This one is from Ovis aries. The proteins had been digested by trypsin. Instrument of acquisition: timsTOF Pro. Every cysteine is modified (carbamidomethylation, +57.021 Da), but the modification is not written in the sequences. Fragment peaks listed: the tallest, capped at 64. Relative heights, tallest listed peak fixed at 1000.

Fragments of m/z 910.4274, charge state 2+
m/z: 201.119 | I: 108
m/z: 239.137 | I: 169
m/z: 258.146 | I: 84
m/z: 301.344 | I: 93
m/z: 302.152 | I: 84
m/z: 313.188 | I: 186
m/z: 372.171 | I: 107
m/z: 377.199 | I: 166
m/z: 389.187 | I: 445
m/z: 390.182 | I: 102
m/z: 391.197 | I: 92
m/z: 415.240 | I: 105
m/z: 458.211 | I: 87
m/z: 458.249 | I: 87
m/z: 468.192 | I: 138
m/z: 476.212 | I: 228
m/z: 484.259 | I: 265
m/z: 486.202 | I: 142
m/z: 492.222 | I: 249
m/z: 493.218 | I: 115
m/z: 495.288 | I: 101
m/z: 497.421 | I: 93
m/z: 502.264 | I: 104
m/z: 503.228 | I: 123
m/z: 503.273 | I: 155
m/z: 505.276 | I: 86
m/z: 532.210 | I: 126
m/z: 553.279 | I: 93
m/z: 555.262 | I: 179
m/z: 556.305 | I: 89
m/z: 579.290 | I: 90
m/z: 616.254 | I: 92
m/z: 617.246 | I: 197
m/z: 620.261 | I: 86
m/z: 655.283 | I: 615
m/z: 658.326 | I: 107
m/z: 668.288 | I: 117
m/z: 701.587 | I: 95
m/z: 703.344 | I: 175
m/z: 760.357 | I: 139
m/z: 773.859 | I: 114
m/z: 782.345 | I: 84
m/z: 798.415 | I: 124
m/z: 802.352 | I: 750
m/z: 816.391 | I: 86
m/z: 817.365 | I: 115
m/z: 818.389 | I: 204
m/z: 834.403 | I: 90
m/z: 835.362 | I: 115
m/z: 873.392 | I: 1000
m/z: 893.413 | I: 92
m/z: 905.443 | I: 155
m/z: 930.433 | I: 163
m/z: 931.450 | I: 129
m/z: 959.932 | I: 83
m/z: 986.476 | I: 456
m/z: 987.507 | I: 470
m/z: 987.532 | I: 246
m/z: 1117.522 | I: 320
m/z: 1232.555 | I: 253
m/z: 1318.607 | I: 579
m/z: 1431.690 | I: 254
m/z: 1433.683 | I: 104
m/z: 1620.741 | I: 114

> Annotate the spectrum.
258.146 [b3]; 302.152 [internal GML]; 377.199 [y3]; 389.187 [b4]; 484.259 [b5-H2O]; 492.222 [y4]; 502.264 [b5]; 655.283 [y5]; 703.344 [b7]; 802.352 [y6]; 816.391 [b8-H2O]; 817.365 [b8-NH3]; 873.392 [y7]; 930.433 [b9-NH3]; 986.476 [y8]; 1117.522 [y9]; 1318.607 [y11]; 1431.690 [y12]

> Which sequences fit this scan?
#1 TVGMLSNMIAFYDMAR, high

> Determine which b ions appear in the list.
b3, b4, b5 and b7.

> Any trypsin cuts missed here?
None present.